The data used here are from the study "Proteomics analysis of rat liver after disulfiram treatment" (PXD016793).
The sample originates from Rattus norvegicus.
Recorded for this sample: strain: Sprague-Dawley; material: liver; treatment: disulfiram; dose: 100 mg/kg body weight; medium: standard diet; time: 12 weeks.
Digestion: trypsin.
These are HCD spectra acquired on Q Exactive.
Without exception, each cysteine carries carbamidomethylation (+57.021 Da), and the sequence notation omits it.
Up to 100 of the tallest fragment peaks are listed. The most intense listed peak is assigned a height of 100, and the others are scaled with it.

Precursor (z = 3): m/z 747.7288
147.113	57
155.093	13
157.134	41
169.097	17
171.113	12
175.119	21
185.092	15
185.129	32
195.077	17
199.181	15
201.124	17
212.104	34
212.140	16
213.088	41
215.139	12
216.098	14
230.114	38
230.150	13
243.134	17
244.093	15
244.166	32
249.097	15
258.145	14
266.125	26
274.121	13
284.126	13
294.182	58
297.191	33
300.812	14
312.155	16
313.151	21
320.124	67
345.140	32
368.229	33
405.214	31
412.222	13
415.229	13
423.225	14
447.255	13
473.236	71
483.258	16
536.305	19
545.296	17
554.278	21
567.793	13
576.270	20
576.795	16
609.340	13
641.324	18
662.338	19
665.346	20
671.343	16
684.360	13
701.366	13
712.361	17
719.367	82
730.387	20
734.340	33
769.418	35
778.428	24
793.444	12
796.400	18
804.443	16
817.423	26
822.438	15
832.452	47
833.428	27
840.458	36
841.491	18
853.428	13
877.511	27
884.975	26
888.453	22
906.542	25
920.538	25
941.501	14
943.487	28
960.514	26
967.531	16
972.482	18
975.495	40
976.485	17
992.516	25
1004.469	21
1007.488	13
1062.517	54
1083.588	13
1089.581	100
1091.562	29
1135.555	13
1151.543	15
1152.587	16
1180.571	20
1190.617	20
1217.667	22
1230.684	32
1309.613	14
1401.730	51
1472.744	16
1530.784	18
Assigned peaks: {"147.113": "y1", "213.088": "b2-17", "230.114": "b2", "212.104": "b2-18", "345.140": "b3", "405.214": "b8^2", "1217.667": "y10", "641.324": "b6", "712.361": "b7", "609.340": "y10^2", "1007.488": "b10-17", "793.444": "y6"}
What it could be:
#1 TQDPAKAPNTPDVLEIEFKK (0.90)
Elemental formula: C100H161N25O33 | Theoretical neutral mass: 2240.1689 Da | Precursor mass error: -1.9 ppm | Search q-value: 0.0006 | Observed mass: 2240.165 Da | Stretches of unproven order: T1-Q2, P4-K6, N9-T10, P11-L14, E15-K19
Likely co-fragmented peptide: M(ox)KTEEVVGNFMQIGSQATQK, 3+, precursor 748.03. Ions: y4 447.255, y7 719.367, b6 734.340, y8 832.452, y9 960.514, b9 1004.469, b10 1151.543